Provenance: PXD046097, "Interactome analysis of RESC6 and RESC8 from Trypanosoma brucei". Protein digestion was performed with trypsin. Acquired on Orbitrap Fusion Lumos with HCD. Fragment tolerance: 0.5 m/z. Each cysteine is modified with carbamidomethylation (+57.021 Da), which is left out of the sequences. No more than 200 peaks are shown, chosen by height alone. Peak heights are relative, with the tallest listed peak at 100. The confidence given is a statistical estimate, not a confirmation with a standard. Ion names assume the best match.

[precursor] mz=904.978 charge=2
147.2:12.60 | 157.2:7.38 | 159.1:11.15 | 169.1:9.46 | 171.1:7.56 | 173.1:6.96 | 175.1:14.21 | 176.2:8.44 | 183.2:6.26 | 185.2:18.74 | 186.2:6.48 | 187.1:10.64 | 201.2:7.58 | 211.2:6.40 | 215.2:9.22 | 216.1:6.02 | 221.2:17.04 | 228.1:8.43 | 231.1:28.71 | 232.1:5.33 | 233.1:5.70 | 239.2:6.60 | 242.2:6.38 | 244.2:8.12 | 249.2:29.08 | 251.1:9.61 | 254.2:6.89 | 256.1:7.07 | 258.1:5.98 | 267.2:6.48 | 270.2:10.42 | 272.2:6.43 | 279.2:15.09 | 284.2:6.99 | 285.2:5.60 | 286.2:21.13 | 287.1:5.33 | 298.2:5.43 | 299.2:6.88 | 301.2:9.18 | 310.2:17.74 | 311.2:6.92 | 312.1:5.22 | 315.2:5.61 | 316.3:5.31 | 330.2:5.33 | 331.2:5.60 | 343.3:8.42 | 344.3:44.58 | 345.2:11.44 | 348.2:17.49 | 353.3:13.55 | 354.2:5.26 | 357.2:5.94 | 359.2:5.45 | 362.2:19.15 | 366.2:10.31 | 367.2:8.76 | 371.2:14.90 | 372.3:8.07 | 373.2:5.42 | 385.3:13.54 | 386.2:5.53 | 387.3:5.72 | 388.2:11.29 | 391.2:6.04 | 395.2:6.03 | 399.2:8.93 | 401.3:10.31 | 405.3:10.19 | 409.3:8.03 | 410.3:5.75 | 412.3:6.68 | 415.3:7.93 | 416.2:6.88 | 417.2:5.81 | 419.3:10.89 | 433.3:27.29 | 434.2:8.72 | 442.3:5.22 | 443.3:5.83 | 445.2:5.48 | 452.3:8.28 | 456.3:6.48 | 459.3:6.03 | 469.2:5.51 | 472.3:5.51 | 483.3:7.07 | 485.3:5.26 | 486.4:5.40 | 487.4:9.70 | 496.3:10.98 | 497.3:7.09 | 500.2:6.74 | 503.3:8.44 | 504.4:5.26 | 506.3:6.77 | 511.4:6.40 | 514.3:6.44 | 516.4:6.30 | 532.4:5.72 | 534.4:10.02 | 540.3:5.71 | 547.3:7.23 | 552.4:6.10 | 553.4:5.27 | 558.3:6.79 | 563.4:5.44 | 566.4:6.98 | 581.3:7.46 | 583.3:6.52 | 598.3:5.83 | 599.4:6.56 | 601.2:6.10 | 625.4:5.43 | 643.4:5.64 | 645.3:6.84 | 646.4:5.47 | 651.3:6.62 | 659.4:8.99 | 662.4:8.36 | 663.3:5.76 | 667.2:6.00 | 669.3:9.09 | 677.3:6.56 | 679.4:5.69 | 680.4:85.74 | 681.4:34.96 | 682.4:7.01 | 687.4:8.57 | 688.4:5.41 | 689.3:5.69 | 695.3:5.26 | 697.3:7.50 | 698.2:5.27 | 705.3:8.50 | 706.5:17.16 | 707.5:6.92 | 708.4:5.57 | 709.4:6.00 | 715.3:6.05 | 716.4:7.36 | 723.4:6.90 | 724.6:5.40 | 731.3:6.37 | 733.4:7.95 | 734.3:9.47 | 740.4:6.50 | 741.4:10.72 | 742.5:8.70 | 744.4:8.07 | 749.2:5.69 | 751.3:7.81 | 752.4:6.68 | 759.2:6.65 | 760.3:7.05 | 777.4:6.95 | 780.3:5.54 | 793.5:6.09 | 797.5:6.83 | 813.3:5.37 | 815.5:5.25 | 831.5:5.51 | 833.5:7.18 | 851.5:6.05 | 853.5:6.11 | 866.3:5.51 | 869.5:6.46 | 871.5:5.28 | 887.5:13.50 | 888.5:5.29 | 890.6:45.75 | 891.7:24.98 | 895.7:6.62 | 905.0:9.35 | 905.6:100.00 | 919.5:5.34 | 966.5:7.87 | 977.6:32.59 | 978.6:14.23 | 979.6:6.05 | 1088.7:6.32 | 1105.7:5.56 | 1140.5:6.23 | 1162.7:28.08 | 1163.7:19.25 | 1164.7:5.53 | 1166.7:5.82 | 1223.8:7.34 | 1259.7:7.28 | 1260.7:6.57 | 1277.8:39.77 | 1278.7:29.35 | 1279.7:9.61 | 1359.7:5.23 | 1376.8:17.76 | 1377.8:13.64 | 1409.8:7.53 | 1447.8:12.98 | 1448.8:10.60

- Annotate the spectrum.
  y1	147.2
a2	221.2
b2-18	231.1
b2	249.2
y2	310.2
b3-18	344.3
b3	362.2
a4	405.3
y3	409.3
b4-18	415.3
b4	433.3
b4 M+1	434.2
y4	496.3
b5-18	514.3
b5	532.4
y5-17	566.4
y5	583.3
y6-18	662.4
y6	680.4
y6 M+1	681.4
y7	793.5
b8-17	815.5
y8	890.6
y8 M+1	891.7
b9	919.5
y9	977.6
y9 M+1	978.6
y10-17	1088.7
y10	1105.7
y11	1162.7
y11 M+1	1163.7
y12-18	1259.7
y12	1277.8
y12 M+1	1278.7
y13-17	1359.7
y13	1376.8
y13 M+1	1377.8
y14	1447.8
y14 M+1	1448.8

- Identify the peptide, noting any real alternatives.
  FTIAVDGQSPLPSSVYK (prob. 99%)

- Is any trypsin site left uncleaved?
  None.

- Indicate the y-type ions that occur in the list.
  y1, y2, y3, y4, y5, y6, y7, y8, y9, y10, y11, y12, y13 and y14.

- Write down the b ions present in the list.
  b2, b3, b4, b5 and b9.

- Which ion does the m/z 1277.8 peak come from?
  The peak at m/z 1277.8 belongs to y12, i.e. the last 12 residues (DGQSPLPSSVYK), charge 1+.